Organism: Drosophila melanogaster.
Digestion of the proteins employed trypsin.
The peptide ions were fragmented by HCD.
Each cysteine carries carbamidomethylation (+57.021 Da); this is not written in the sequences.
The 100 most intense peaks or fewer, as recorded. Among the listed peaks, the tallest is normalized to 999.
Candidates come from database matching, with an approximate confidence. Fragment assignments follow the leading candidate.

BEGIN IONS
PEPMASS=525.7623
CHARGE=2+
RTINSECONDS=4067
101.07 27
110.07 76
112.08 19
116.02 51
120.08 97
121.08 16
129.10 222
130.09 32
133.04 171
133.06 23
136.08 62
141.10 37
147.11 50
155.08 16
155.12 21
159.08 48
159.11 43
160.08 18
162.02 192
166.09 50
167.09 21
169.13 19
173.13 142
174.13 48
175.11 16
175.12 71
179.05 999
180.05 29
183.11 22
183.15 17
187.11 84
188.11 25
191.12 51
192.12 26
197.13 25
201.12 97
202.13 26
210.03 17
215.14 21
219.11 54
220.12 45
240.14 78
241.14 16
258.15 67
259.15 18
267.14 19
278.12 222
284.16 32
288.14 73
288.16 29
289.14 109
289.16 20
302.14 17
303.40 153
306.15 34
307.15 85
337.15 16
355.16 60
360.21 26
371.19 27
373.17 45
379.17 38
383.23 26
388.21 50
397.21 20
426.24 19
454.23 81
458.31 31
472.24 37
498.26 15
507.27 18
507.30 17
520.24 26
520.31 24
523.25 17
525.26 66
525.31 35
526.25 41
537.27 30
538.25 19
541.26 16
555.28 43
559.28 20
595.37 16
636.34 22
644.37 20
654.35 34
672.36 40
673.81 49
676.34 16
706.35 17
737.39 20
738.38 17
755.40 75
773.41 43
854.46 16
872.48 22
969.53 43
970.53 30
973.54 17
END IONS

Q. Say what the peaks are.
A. y(1) 179.05, y(2) 278.12, imm C(cam) 133.04, b(4)-H2O 454.23, b(2)-H2O 240.14, b(7)-H2O 755.40, b(2) 258.15, b(3)-H2O 355.16, b(3) 373.17, b(7) 773.41, b(6) 672.36, y(3) 379.17, b(4) 472.24, b(6)-H2O 654.35, y(1) M+1 180.05, b(8) 872.48, a(6) 644.37, b(5) 559.28, b(2) M+1 259.15, int(DVS) 302.14, b(5)-H2O 541.26, b(2)-H2O M+1 241.14, b(8)-H2O 854.46

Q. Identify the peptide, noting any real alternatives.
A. {"EKDVSITVC": "99%"}